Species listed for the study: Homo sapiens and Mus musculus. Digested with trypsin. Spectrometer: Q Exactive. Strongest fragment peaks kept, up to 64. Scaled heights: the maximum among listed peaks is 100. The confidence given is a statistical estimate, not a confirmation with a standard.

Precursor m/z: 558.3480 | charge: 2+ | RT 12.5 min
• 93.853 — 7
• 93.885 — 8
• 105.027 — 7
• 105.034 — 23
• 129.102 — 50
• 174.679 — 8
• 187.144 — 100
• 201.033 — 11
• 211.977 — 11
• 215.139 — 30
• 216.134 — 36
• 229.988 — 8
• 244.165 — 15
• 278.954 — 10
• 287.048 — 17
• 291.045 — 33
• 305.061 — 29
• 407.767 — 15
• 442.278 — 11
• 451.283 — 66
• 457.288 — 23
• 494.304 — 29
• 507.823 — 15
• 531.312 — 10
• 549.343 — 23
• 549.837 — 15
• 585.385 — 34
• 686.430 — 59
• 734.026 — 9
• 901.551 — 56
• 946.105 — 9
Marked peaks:
ion	m/z
y2	244.165
y4	457.288
y5	585.385
y6	686.430
y7^2	407.767
y8	901.551
y8^2	451.283
y9^2	507.823
b2	215.139
b5	531.312
y1-18	129.102
y8-18^2	442.278
a2	187.144
precursor-18^2	549.343
precursor-17^2	549.837
internal-SK	216.134
Rank 1: TISKTKGRPK
Posterior probability: 99%
Chemical formula: C48H90N16O14 | Intensity explained: 72% | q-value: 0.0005